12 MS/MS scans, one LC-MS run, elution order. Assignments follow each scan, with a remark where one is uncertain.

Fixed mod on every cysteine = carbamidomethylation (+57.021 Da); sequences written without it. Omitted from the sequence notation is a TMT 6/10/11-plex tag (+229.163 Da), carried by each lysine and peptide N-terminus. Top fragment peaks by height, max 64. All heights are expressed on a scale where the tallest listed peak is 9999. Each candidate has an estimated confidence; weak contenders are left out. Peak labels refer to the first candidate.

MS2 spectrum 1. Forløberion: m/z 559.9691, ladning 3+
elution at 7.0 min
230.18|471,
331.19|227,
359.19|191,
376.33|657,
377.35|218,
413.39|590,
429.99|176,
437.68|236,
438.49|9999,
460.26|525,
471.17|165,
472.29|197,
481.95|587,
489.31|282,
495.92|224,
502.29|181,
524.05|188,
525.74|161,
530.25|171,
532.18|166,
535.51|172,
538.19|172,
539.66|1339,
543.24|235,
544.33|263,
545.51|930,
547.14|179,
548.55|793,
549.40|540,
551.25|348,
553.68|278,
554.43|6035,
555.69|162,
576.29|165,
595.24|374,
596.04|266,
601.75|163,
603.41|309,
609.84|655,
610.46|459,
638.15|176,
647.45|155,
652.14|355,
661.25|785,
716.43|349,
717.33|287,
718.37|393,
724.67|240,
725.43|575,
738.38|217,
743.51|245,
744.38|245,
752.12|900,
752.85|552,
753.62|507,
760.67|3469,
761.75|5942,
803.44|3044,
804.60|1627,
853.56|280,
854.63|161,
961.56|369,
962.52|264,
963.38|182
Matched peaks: 376.33: y1 +K | 489.31: y2 +L | 603.41: y3 +N | 716.43: y4 +I | 853.56: y5 +H | 495.92: y6++ +D(+21.98) | 609.84: y8++ +NN | 331.19: b1 +T | 460.26: b2 +E | 481.95: b6++ | 595.24: b8++ +IN | 377.35: y1 13C | 854.63: y5 13C
Candidates, best first:
  TENNDHINLK plus a sodium ion in place of a proton (+21.982 Da), site not determined | 75%
  something unlisted | 25%
Observed mass: 1676.885 Da

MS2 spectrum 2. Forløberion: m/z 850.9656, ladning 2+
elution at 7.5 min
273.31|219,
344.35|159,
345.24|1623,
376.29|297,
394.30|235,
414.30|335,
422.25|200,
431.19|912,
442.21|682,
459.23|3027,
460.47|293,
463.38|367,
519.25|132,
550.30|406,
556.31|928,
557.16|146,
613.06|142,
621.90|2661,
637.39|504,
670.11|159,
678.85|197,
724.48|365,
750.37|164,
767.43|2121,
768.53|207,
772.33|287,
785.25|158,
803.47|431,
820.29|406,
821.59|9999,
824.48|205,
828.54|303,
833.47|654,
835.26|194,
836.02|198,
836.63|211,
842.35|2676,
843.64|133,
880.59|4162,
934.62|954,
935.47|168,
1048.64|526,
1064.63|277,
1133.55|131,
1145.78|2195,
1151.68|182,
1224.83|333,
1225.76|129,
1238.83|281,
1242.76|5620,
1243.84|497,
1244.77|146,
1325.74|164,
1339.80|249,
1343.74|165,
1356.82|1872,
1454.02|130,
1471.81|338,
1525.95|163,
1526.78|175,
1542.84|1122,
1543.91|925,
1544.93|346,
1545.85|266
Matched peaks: 376.29: y1 +K | 463.38: y2 +S | 550.30: y3 +S | 637.39: y4 +S | 724.48: y5 +S | 821.59: y6 +P | 934.62: y7 +I | 1048.64: y8 +N | 1145.78: y9 +P | 1242.76: y10 +P | 621.90: y10++ | 1356.82: y11 +N | 345.24: b1 +D | 459.23: b2 +N | 556.31: b3 +P | 767.43: b5 +PN | 880.59: b6 +I | 1064.63: b8 +PS | 1151.68: b9 +S | 1238.83: b10 +S | 1325.74: b11 +S | 803.47: y6-H2O | 1224.83: y10-H2O | 1339.80: y11-NH3 | 442.21: b2-NH3 | 431.19: a2 | 842.35: precursor-H2O++ | 557.16: b3 13C | 768.53: b5 13C | 935.47: y7 13C | 1243.84: y10 13C
Candidates, best first:
  DNPPNIPSSSSK | 99%
Formula: C67[13C]8H123N17[15N]2O25; Calculated mass: 1699.9147 Da; From protein: Mitochondrial inner membrane protein OXA1L (OXA1L, Q15070); Observed mass: 1699.917 Da; Order taken from the database: none

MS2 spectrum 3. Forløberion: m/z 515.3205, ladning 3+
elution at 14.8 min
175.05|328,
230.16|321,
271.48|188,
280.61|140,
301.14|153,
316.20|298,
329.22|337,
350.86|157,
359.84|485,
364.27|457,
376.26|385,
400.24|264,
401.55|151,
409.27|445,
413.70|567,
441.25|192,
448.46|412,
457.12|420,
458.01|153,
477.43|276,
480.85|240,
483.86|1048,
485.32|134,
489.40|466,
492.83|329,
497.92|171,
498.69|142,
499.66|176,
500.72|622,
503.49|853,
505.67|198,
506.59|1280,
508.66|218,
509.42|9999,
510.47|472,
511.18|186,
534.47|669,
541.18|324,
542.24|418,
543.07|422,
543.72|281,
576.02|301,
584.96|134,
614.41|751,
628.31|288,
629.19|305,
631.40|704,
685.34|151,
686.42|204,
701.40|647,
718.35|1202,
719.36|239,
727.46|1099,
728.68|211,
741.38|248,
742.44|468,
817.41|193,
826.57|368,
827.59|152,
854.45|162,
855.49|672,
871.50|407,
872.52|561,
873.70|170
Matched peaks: 376.26: y1 +K | 631.40: y4 +ATT(-18.01) | 718.35: y5 +S | 359.84: y5++ | 409.27: y6++ +V | 727.46: b5 | 826.57: b6 +V | 506.59: y8-H2O++ | 483.86: b8-H2O++ | 509.42: precursor-H2O+++ | 719.36: y5 13C | 827.59: b6 13C
Candidates, best first:
  STPVIVSATT(-18.01)K | 50%
  STPVIVSAT(-18.01)TK | 40%
Localization is not certain.
From protein: A-kinase anchor protein 12 (AKAP12, Q02952); Observed mass: 1542.940 Da

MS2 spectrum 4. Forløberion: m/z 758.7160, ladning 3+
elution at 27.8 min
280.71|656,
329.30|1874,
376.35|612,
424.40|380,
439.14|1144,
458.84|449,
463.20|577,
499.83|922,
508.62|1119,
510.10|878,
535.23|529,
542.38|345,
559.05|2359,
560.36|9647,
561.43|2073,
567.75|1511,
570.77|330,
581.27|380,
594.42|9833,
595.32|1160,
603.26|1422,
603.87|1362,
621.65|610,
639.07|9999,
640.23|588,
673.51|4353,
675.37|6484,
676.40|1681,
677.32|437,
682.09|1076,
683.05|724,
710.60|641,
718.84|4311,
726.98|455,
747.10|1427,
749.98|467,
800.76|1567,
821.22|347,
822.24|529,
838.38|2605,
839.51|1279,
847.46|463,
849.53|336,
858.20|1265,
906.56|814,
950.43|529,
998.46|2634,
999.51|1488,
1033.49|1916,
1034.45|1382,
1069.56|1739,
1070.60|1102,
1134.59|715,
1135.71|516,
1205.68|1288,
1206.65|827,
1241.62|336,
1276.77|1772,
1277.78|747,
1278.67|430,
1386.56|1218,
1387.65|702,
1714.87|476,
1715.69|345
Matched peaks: 376.35: y1 +K | 463.20: y2 +S | 560.36: y3 +P | 280.71: y3++ | 675.37: y4 +D | 838.38: y5 +Y | 998.46: y6 +C | 499.83: y6++ | 1069.56: y7 +A | 535.23: y7++ | 570.77: y8++ +A | 1241.62: y9 +T | 329.30: b1 +V | 847.46: b5 | 1033.49: b7 +SV | 1134.59: b8 +T | 567.75: b8++ | 1205.68: b9 +A | 603.26: b9++ | 1276.77: b10 +A | 639.07: b10++ | 718.84: b11++ +C | 800.76: b12++ +Y | 1714.87: b13 +D | 858.20: b13++ | 906.56: b14++ +P | 950.43: b15++ +S | 542.38: y3-H2O | 559.05: b8-H2O++ | 594.42: b9-H2O++ | 561.43: y3 13C | 676.40: y4 13C | 839.51: y5 13C | 999.51: y6 13C | 1034.45: b7 13C | 1070.60: y7 13C | 1135.71: b8 13C | 1206.65: b9 13C | 1277.78: b10 13C | 1715.69: b13 13C
Candidates, best first:
  VPCNFSVTAACYDPSK | 99%
Formula: C94[13C]8H158N22[15N]2O30S2; Calculated mass: 2273.1226 Da; From protein: Lariat debranching enzyme (DBR1, Q9UK59); Observed mass: 2273.126 Da; Order taken from the database: P2-F5, S6-V7

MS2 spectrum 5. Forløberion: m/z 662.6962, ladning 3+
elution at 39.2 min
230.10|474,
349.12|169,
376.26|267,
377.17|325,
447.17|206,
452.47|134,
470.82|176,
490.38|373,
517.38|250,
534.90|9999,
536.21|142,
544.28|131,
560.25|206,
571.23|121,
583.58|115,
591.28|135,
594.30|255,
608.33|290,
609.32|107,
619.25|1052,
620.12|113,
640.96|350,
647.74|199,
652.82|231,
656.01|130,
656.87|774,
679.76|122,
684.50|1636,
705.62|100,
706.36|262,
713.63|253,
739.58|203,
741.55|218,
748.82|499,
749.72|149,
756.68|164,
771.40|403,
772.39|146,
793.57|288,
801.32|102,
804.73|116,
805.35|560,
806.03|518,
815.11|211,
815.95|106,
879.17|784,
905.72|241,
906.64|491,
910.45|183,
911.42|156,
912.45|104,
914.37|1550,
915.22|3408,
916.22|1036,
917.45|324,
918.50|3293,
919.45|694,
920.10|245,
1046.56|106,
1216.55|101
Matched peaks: 376.26: y1 +K | 447.17: y2 +A | 560.25: y3 +I | 771.40: y5 +PN | 1046.56: y7 +FQ | 640.96: y9++ +PD(+21.98) | 684.50: y10++ +S | 748.82: y11++ +E | 805.35: y12++ +L | 377.17: b1 +F | 490.38: b2 +L | 619.25: b3 +E | 706.36: b4 +S | 608.33: b8++ | 620.12: b3 13C | 772.39: y5 13C
Candidates, best first:
  FLESPDFQPNIAK, carrying a sodium ion in place of a proton (+21.982 Da) at an undetermined site | 90%
Observed mass: 1985.067 Da

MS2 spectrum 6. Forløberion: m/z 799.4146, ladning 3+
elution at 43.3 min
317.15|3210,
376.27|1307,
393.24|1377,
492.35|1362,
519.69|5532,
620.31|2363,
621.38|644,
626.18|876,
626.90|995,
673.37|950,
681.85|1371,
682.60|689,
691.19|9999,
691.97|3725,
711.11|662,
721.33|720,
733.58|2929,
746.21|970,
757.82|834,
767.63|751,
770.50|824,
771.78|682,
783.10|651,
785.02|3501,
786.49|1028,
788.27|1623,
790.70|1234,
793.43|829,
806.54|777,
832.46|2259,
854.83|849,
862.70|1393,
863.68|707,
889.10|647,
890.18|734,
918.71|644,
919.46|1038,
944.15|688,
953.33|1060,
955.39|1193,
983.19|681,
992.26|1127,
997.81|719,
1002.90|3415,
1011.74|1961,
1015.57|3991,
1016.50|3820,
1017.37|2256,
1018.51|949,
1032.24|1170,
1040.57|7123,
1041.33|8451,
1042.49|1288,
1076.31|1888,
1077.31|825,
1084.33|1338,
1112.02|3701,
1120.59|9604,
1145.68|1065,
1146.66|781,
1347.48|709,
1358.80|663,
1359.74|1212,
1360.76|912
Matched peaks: 317.15: y3 +AAR | 673.37: y6 +LQD | 786.49: y7 +L | 1015.57: y9 +TQ | 626.18: y11++ +VD(+21.98) | 832.46: y15++ | 889.10: y16++ +L | 953.33: y17++ +Q | 1002.90: y18++ +V | 393.24: b1 +Y | 492.35: b2 +V | 620.31: b3 +Q | 733.58: b4 +L | 1145.68: b8 | 862.70: b13++ | 919.46: b14++ +L | 983.19: b15++ +Q | 1040.57: b16++ +D | 1076.31: b17++ +A | 1112.02: b18++ +A | 944.15: y17-H2O++ | 691.19: y12++ or b10++ | 793.43: precursor-H2O+++ | 621.38: b3 13C | 1146.66: b8 13C
Candidates, best first:
  YVQLPADEVDTQLLQDAAR, carrying a sodium ion in place of a proton (+21.982 Da) at an undetermined site | 90%
From protein: U6 snRNA-associated Sm-like protein LSm2 (LSM2, Q9Y333); Observed mass: 2395.222 Da

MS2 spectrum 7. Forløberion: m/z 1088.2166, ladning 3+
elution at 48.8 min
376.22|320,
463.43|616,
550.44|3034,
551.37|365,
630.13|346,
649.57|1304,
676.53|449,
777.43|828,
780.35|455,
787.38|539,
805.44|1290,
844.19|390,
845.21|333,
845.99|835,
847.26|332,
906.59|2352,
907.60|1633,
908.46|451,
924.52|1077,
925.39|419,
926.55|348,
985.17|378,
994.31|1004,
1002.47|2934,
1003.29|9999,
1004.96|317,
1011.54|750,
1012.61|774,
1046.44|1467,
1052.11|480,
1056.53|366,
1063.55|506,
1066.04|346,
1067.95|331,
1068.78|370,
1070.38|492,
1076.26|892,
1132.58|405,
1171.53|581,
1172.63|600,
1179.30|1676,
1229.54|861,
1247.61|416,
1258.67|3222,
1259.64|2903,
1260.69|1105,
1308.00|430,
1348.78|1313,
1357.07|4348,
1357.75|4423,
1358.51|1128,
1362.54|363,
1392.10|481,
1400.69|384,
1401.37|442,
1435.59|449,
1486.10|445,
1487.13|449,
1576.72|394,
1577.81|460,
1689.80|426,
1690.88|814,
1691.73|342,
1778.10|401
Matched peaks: 376.22: y1 +K | 463.43: y2 +S | 550.44: y3 +S | 649.57: y4 +V | 777.43: y5 +Q | 924.52: y6 +F | 1011.54: y7 +S | 1171.53: y8 +C | 1258.67: y9 +S | 1066.04: y17++ | 1179.30: y19++ +PE | 676.53: b4 | 805.44: b5 +E | 906.59: b6 +T | 1132.58: b8 +PE | 1247.61: b9 +N(+0.98) | 1362.54: b10 +D | 1577.81: b12 +SQ | 1690.88: b13 +L | 845.99: b13++ | 1003.29: b16++ +SNI | 1046.44: b17++ +S | 1357.07: b22++ | 1400.69: b23++ +S | 780.35: b12-H2O++ | 994.31: b16-H2O++ | 1229.54: y20++ or b9-H2O | 551.37: y3 13C | 925.39: y6 13C | 1259.64: y9 13C | 1691.73: b13 13C
Candidates, best first:
  FLSVETPEN(+0.98)DSQLSNISCSFQVSSK | 90%
Formula: C135[13C]8H226N32[15N]2O50S; Calculated mass: 3261.6117 Da; From protein: N-myc-interactor (NMI, Q13287); Observed mass: 3261.628 Da; Order taken from the database: F1-V4, P7-E8, S11-Q12, S14-I16

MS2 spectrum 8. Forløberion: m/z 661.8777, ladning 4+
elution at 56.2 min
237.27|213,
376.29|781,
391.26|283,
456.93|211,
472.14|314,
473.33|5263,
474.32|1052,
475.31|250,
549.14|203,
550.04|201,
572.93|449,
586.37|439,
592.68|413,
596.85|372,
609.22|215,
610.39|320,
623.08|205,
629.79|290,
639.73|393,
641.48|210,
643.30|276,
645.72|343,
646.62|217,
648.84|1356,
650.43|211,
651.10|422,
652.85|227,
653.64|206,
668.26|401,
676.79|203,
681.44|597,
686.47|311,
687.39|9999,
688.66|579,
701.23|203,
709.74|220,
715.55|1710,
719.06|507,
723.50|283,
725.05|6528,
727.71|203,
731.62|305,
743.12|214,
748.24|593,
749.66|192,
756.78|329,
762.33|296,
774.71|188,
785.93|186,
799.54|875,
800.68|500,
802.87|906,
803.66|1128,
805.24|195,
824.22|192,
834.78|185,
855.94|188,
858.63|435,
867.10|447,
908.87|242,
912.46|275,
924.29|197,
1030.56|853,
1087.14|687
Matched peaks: 376.29: y1 +K | 473.33: y2 +P | 586.37: y3 +I | 723.50: y4 +D(+21.98) | 725.05: y11++ | 802.87: y13++ +GV | 867.10: y14++ +Q | 687.39: y17+++ +TLL | 686.47: b4 | 799.54: b5 +L | 912.46: b6 +L | 731.62: b11++ | 474.32: y2 13C | 800.68: b5 13C
Candidates, best first:
  EILTLLQGVHQGAGFQDIPK + a sodium ion in place of a proton (+21.982 Da) (site open) | 90%
From protein: Translin (TSN, Q15631); Observed mass: 2643.482 Da

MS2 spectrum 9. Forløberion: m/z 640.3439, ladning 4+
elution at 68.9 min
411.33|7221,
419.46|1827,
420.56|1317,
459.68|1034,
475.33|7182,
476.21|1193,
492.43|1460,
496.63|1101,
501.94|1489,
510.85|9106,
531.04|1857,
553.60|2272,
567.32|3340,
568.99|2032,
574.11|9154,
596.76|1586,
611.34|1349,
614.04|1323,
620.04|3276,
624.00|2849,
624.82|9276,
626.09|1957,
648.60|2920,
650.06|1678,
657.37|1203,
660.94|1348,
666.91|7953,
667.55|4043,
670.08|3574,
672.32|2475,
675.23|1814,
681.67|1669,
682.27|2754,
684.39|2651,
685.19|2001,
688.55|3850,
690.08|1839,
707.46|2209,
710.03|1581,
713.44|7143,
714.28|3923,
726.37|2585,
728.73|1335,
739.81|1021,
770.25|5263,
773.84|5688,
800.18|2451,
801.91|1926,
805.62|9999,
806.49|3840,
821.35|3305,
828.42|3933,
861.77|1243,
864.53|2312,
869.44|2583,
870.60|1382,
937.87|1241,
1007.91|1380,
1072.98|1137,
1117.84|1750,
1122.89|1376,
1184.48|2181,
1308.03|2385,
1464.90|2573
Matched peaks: 531.04: y7++ | 670.08: y9++ +FM | 713.44: y10++ +S | 770.25: y11++ +I | 805.62: y12++ +A | 869.44: y13++ +Q | 937.87: y14++ +H | 821.35: b5 | 411.33: b5++ | 475.33: b6++ +Q | 510.85: b7++ +A | 567.32: b8++ +I | 611.34: b9++ +S | 707.46: y4-H2O | 684.39: b4 or b10++
Candidates, best first:
  LLVEHQAISFMLAEM(+15.99)AMK plus a sodium ion in place of a proton (+21.982 Da), site not determined | 55%
  LLVEHQAISFMLAEMAM(+15.99)K and a sodium ion in place of a proton (+21.982 Da), position not fixed by the fragments | 35%
Localization is not certain.
From protein: Medium-chain specific acyl-CoA dehydrogenase, mitochondrial (ACADM, P11310); Observed mass: 2557.346 Da

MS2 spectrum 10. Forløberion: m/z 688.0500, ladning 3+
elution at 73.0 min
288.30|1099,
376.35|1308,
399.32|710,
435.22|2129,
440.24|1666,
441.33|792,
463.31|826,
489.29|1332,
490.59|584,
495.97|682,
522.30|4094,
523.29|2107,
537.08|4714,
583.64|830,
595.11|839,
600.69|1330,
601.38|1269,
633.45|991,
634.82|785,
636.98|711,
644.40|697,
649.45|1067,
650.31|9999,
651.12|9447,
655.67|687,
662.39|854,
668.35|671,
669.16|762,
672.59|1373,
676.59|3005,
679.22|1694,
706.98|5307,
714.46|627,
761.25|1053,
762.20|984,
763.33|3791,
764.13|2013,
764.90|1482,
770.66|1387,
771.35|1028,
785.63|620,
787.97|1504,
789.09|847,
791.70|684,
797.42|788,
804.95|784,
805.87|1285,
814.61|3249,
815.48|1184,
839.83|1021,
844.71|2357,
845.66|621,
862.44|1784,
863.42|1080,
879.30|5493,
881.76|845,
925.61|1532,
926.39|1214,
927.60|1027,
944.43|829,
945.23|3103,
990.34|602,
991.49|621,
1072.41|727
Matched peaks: 288.30: y2 +LR | 435.22: y3 +F | 522.30: y4 +S | 650.31: y5 +Q | 862.44: y7 +VI | 495.97: y8++ +Q | 633.45: y10++ +QF | 440.24: b2 +PL | 668.35: b4 +PM | 797.42: b5 +E | 1072.41: b7 +QF | 537.08: b7++ | 600.69: b8++ +Q | 706.98: b10++ +VI | 771.35: b11++ +Q | 814.61: b12++ +S | 944.43: b14++ +FL | 763.33: y6 or y12++ | 863.42: y7 13C
Candidates, best first:
  PLPMEQFQVIQSFLR | 99%
Formula: C93[13C]4H153N22[15N]O24S; Calculated mass: 2061.1284 Da; From protein: Paladin (PALD1, Q9ULE6); Observed mass: 2061.128 Da; Order taken from the database: P1-L2, P3-M4, Q6-F7, V9-I10

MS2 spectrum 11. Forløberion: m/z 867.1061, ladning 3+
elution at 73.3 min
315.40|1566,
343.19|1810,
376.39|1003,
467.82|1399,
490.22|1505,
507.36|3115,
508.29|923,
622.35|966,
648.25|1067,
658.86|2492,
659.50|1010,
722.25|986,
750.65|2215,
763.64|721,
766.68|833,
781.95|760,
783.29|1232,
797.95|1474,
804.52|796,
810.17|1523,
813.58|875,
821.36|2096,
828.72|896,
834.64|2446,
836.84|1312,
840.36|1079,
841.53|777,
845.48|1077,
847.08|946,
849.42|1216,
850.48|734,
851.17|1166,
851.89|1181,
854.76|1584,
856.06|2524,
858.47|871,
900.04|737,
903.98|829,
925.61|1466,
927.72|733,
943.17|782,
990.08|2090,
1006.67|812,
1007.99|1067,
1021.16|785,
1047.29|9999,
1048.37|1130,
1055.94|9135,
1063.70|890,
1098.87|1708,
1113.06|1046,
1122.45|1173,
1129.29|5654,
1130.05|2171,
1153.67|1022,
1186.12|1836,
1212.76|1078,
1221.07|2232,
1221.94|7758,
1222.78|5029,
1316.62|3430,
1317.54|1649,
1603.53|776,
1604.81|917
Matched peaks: 507.36: y2 +MK | 622.35: y3 +D | 1122.45: y7 | 1316.62: y9 +PP | 658.86: y9++ | 797.95: y11++ +FM | 925.61: y14++ +ALA | 1055.94: y16++ +PY | 1129.29: y17++ +F | 343.19: b1 +L | 490.22: b2 +F | 821.36: b5 +PYA | 849.42: b13++ | 1047.29: b16++ +E(+21.98)ED | 804.52: b5-NH3 | 376.39: y1 or y4++ | 508.29: y2 13C | 1317.54: y9 13C
Candidates, best first:
  LFPYALAFMPPGYEEDMK with a sodium ion in place of a proton (+21.982 Da); the site is not settled | 90%
From protein: N-alpha-acetyltransferase 15, NatA auxiliary subunit (NAA15, Q9BXJ9); Observed mass: 2598.296 Da

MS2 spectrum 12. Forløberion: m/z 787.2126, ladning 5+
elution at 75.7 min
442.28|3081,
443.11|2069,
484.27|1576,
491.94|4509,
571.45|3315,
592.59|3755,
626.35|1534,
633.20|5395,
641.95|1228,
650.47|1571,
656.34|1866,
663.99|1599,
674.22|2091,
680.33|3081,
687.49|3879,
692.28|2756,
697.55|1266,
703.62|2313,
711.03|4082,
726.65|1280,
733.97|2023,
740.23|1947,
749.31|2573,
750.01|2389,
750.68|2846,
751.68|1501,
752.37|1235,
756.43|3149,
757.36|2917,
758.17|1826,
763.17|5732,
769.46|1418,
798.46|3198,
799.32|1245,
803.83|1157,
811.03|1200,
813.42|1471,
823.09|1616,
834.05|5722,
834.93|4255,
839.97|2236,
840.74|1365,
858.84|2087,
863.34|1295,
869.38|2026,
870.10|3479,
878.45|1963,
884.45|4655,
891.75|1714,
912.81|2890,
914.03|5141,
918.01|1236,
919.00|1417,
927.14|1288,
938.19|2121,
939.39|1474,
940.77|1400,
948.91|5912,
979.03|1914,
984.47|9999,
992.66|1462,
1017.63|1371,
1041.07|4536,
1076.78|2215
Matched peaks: 484.27: y4 | 756.43: y7 +GQS | 763.17: y15++ | 798.46: y16++ +A | 834.05: y17++ +A | 948.91: y20++ +ASA | 984.47: y21++ +A | 571.45: y5 or b4
Candidates, best first:
  AQAALQAVNSVQSGNLALAASAAAVDAGMAMAGQSPVLR, carrying a sodium ion in place of a proton (+21.982 Da) at an undetermined site | 40%
  something unlisted | 60%
Observed mass: 3931.027 Da

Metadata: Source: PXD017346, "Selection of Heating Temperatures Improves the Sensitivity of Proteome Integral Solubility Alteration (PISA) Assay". The origin of the sample is Homo sapiens. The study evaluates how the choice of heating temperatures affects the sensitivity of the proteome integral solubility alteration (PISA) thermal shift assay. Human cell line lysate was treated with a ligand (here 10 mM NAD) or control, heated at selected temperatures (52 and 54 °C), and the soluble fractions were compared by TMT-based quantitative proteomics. Lysates reduced (TCEP), alkylated (iodoacetamide), SP3 on-bead Lys-C/trypsin digestion, TMT labelling, pooling, high-pH reversed-phase fractionation into 24 fractions; LC-MS/MS with FAIMS on Orbitrap Fusion. Recorded for this sample: material: cell line lysate. Proteolysis was carried out with trypsin. Instrument used: Orbitrap Fusion. Fragmentation used: CID. The fragment scans are low resolution (about ±0.5 m/z).